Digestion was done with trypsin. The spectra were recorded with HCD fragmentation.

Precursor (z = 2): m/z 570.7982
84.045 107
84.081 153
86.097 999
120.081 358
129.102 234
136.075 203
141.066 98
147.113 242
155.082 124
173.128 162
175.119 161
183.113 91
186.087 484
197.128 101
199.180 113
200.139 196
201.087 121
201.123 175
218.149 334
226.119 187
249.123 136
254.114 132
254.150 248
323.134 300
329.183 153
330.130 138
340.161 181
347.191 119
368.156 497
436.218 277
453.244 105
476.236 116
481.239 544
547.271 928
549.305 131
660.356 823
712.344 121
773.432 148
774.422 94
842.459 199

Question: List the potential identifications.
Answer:
1) [Gln->pyro-Glu]-QAANIIAEEAK, firm, 99%

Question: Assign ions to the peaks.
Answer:
84.05  a1
84.08  imm. K-NH3
86.10  imm. L/I
129.10  y1-H2O
147.11  y1
155.08  a2
186.09  int AN
200.14  y2-H2O
201.09  int AE
201.12  y2-NH3
218.15  y2
226.12  a3
254.11  b3
329.18  y3-H2O
330.13  int AEE
340.16  a4
347.19  y3
368.16  b4
453.24  a5
476.24  y4
481.24  b5
547.27  y5
660.36  y6
773.43  y7